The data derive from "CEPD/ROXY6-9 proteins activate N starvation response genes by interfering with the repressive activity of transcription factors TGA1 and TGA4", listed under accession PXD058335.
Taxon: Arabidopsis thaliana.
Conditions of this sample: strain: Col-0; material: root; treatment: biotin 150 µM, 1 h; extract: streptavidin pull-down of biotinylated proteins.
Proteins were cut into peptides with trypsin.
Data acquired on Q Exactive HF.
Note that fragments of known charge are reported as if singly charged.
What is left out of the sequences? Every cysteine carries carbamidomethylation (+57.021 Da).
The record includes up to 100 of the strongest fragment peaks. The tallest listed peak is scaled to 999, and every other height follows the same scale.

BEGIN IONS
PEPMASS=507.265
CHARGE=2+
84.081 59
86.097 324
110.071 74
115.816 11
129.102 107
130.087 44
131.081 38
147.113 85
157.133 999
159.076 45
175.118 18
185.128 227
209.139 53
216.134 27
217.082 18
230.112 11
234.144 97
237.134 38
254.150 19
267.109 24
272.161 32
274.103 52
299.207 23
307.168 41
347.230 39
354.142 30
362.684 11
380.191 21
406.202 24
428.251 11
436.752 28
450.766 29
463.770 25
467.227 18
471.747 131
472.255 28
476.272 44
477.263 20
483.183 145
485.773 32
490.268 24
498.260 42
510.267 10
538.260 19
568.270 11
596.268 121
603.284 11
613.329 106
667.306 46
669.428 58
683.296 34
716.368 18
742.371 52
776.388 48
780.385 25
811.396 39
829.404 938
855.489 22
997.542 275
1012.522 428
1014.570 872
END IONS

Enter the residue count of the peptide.
Residues: 9.

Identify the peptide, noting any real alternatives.
AISEHEISK (confidence 99%)

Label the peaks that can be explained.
{"147.113": "y1 +K", "234.144": "y2 +S", "347.230": "y3 +I", "476.272": "y4 +E", "613.329": "y5 +H", "307.168": "y5++", "742.371": "y6 +E", "829.404": "y7 +S", "471.747": "y8++ +I", "185.128": "b2 +AI", "272.161": "b3 +S", "538.260": "b5 +EH", "667.306": "b6 +E", "780.385": "b7 +I", "129.102": "y1-H2O", "130.087": "y1-NH3", "216.134": "y2-H2O", "362.684": "y6-H2O++", "811.396": "y7-H2O", "406.202": "y7-H2O++", "254.150": "b3-H2O", "157.133": "a2", "510.267": "a5", "498.260": "precursor-H2O++", "217.082": "internal-SE", "267.109": "internal-EH", "354.142": "internal-SEH", "380.191": "internal-HEI", "467.227": "internal-ISEH", "483.183": "internal-SEHE", "84.081": "K-NH3 immonium", "86.097": "L/I immonium", "110.071": "H immonium"}

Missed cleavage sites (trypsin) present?
Zero missed sites.

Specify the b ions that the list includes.
b2, b3, b5, b6 and b7.

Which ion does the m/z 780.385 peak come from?
At m/z 780.385 the ion is b7, which denotes the first 7 residues (AISEHEI), charge 1+.